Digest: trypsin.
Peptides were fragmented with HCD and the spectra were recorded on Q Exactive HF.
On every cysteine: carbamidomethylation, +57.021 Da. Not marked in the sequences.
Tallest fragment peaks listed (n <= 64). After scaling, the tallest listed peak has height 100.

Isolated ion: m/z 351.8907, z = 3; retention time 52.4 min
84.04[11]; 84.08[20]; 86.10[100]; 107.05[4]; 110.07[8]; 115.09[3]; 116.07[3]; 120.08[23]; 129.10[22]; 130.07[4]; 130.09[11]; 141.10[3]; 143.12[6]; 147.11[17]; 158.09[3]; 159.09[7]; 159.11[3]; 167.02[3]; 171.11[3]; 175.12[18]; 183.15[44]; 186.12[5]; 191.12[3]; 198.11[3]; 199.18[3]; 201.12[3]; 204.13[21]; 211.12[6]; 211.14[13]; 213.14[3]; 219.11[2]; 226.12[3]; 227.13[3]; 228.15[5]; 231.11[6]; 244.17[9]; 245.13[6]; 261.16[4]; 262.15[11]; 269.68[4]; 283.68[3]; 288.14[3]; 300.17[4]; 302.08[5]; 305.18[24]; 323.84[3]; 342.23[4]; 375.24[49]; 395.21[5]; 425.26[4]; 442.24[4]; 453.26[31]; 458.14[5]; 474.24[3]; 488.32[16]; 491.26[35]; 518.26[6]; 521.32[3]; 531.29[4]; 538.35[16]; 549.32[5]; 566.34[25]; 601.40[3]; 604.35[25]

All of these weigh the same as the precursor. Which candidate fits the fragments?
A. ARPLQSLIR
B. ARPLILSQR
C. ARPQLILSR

ARPQLILSR (C). Totals of matched b and y ions: 5 for A, 2 for B and 10 for C.

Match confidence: secure
Explained peaks:
Imm-Q-NH3	84.04
Imm-L/I	86.10
y1-NH3	158.09
y1	175.12
b2-NH3	211.12
b4++	227.13
b2	228.15
y2-NH3	245.13
y2	262.15
b5++	283.68
y3	375.24
a4	425.26
b4	453.26
y4	488.32
a5	538.35
b5-NH3	549.32
b5	566.34
y5	601.40